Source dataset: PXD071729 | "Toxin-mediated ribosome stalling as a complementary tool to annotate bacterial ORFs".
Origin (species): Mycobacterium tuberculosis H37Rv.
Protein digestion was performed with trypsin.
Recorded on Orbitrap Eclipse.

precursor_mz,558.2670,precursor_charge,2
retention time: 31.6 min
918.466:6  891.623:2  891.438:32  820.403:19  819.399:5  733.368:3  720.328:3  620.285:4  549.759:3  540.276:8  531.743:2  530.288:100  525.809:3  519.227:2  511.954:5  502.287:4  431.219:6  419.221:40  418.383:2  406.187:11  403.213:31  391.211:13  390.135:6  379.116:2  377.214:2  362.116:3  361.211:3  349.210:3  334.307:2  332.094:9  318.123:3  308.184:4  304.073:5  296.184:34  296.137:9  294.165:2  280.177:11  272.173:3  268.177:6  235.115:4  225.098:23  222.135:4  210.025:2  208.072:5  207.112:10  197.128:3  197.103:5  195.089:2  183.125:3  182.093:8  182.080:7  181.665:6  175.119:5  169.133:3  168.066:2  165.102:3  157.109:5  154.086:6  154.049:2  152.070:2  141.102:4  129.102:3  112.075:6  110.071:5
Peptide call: SHASLVDAC[+57.0215]R
How sure: 0.99
Mods: carbamidomethylation on C9; Theoretical neutral mass: 1114.5189 Da; Precursor error: +0.5 ppm; Share of listed intensity explained: 23%; Neutral mass: 1114.519 Da
Peaks accounted for:
m/z 891.438: y8
m/z 225.098: b2
m/z 820.403: y7
m/z 406.187: y3
m/z 296.137: b3
m/z 197.103: a2
m/z 157.109: y1-H2O
m/z 110.071: imm. H
m/z 175.119: y1
m/z 620.285: y5
m/z 733.368: y6
m/z 318.123: y2-NH3
m/z 549.759: precursor-NH3++